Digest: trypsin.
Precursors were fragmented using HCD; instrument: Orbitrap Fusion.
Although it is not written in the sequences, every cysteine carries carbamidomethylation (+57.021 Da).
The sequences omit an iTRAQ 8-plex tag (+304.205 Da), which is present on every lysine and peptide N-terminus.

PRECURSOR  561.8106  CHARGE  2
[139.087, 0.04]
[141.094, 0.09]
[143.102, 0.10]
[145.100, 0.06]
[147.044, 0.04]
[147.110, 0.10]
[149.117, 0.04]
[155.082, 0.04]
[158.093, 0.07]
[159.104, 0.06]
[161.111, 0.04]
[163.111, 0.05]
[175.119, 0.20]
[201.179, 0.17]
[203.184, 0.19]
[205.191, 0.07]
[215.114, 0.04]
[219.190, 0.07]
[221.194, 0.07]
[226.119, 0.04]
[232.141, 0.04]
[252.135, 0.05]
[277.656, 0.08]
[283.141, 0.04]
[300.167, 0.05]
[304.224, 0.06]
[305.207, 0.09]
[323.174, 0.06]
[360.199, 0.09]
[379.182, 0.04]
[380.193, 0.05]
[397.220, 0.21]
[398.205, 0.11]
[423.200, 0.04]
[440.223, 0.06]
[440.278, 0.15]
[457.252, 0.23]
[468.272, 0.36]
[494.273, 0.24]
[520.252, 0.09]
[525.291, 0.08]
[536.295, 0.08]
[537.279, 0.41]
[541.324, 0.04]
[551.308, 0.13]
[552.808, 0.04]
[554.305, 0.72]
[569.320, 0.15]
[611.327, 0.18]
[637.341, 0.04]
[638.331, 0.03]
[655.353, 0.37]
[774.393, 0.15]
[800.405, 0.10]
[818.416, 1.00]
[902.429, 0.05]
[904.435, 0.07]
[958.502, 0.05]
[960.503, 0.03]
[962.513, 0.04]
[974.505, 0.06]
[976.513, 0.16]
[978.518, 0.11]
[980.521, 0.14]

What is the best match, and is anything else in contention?
YTPPGAGR (secure, 99%)

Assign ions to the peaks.
  554.305 y6+
  537.279 y6-NH3+
  655.353 y7+
  468.272 b1+
  457.252 y5+
  175.119 y1+
  569.320 b2+
  440.278 a1+
  551.308 b2-H2O+
  360.199 y4+
  277.656 y6++
  158.093 y1-NH3+
  323.174 int. PPGA
  440.223 y5-NH3+
  380.193 int. PPGAG
  252.135 int. PPG
  226.119 int. PGA
  552.808 precursor-H2O++
  541.324 a2+
  215.114 y2-NH3+
  232.141 y2+
  155.082 int. PG
  637.341 y7-H2O+
  283.141 int. PGAG
  638.331 y7-NH3+

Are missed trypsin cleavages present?
There are none.

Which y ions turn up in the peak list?
y1, y2, y4, y5, y6 and y7.

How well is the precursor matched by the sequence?
By calculation the m/z is 561.8141, which means an error of -6.2 ppm.

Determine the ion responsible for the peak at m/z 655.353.
Identity of m/z 655.353: y7+ - the last 7 residues (TPPGAGR), charge 1+.